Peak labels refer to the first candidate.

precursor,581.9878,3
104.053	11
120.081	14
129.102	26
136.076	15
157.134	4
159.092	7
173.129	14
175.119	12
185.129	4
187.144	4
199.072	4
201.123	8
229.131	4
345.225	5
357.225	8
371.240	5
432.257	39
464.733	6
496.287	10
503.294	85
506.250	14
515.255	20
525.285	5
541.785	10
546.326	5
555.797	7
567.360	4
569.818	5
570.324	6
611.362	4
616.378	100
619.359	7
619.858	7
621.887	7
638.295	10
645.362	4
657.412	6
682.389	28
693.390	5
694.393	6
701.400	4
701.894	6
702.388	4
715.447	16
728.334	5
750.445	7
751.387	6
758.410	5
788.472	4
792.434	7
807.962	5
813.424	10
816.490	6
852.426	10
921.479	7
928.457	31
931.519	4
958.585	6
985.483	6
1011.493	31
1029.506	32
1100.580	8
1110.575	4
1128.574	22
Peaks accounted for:
616.378 y6
503.294 y5
432.257 y4
1029.506 b9
928.457 b8
1011.493 b9-H2O
682.389 b6
1128.574 b10
515.255 b9 2+
715.447 y7
173.129 a2
506.250 b9-H2O 2+
175.119 y1
104.053 imm M
813.424 b7
1100.580 a10
201.123 b2
357.225 b3
816.490 y8
464.733 b8 2+
345.225 y3
157.134 internal IA-CO
185.129 internal IA
931.519 y9
567.360 b5
229.131 y2-NH3
Top candidate: TVRPLDMDTVIASVAR [0.99]
PTMs: none; Elemental formula: C74H130N22O24S; Theoretical neutral mass: 1742.9349 Da; Precursor mass error: +3.8 ppm; Organism: Akkermansia muciniphila; Stretches of unproven order: T1-V2, P4-L5, V14-A15

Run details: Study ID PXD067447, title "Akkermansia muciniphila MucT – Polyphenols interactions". Organism: Akkermansia muciniphila ATCC BAA-835. The study examines how the gut bacterium Akkermansia muciniphila MucT adapts at the proteome level to dietary proanthocyanidins, with attention to iron acquisition and xenosiderophore uptake. Cultures were grown in basal medium with cranberry PACs, grape skin PACs, urolithin A or a vehicle control, in triplicate, and harvested after 12 and 21 hours. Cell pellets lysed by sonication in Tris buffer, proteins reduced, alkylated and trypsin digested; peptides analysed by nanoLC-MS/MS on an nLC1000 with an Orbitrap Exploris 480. Conditions of this sample: strain: MucT (ATCC BAA-835); material: cells; medium: basal medium; treatment: vehicle control; time: 21 h. For digestion, trypsin was used. MS/MS on Orbitrap Exploris 480, fragmentation by HCD.